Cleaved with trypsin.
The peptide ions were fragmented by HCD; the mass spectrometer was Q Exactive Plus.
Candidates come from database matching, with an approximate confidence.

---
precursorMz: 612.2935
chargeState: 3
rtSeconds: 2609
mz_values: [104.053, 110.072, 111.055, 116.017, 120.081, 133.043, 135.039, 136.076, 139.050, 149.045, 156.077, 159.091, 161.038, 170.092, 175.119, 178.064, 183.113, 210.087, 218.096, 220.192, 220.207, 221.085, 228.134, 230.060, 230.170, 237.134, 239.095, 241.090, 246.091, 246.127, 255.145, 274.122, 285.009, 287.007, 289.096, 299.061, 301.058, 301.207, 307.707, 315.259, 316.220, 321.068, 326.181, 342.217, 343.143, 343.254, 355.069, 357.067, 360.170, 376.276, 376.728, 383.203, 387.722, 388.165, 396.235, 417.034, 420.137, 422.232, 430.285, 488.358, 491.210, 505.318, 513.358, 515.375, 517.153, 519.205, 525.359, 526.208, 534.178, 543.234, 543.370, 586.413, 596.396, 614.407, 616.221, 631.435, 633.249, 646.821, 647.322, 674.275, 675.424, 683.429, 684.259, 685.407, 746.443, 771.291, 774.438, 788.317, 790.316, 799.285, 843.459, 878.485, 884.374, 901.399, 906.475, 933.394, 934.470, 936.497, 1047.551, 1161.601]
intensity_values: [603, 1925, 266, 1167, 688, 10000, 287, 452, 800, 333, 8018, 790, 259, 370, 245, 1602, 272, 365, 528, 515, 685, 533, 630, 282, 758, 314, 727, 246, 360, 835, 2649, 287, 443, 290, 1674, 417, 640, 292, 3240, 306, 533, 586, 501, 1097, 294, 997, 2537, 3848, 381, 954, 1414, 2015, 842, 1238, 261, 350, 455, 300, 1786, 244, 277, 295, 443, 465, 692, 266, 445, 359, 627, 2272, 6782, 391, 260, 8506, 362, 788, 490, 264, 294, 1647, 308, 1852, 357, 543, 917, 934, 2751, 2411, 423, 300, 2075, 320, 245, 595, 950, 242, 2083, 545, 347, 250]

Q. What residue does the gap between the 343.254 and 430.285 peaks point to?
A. The gap comes to 87.031. The residue that fits is serine (S), residue mass 87.032.

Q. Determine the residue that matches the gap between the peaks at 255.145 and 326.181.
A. Gap 71.036: alanine (A), residue mass 71.037.

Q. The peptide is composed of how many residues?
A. Its length is 14 residues.

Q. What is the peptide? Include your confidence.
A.
  [TMT6plex]-ISLAC[Carbamidomethyl]C[Carbamidomethyl]LNMC[Carbamidomethyl]GAVH (0.99)

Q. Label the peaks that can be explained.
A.
mz,ion
133.043,Imm-C(cam)
614.407,b4
156.077,y1
543.370,b3
774.438,b5
255.145,y2
788.317,y7
543.234,y5
934.470,b6
383.203,y4
110.072,Imm-H
430.285,b2
289.096,int. C[Carbamidomethyl]GA
674.275,y6
388.165,int. C[Carbamidomethyl]LN
343.254,b1
906.475,a6
771.291,y7-NH3
746.443,a5
246.127,int. C[Carbamidomethyl]L-CO
230.170,intact tag
228.134,int. LN
104.053,Imm-M
901.399,y8
321.068,int. C[Carbamidomethyl]C[Carbamidomethyl]
218.096,int. NM-CO
326.181,y3
515.375,a3
420.137,int. MC[Carbamidomethyl]GA
525.359,b3-H2O
586.413,a4
246.091,int. NM
1047.551,b7
237.134,y2-H2O
315.259,a1
274.122,int. C[Carbamidomethyl]L
519.205,int. C[Carbamidomethyl]LNM
596.396,b4-H2O
1161.601,b8
884.374,y8-NH3

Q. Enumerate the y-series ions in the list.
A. y1, y2, y3, y4, y5, y6, y7 and y8.